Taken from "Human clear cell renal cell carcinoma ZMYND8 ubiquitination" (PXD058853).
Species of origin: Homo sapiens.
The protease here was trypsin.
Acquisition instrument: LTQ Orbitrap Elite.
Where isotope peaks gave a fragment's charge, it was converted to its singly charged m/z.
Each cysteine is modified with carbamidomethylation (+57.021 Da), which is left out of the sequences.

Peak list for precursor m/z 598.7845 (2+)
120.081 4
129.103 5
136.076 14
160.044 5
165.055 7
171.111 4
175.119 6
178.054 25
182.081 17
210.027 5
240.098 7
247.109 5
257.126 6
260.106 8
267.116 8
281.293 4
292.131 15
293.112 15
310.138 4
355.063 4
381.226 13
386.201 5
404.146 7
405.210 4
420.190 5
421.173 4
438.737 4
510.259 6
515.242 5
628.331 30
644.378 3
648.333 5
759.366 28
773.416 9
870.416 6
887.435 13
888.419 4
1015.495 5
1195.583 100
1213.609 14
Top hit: KQEELMQQY
Est. probability: 99%
Other possibilities: none in contention
Theoretical neutral mass: 1195.5543 Da | Explained intensity: 38% | Bonds covered: 6 of 8 | Source protein: Corepressor interacting with RBPJ 1 (CIR1, Q86X95) | Protein's organism: Homo sapiens | Neutral mass: 1195.554 Da | Residues whose order the peaks leave open: K1-E3
Labelled peaks:
136.076 imm(Y)
182.081 y1
292.131 y2-H2O
293.112 y2-NH3
310.138 y2
386.201 b3
420.190 y3-H2O
421.173 y3-NH3
515.242 b4
628.331 b5
759.366 b6
870.416 b7-NH3
887.435 b7
1015.495 b8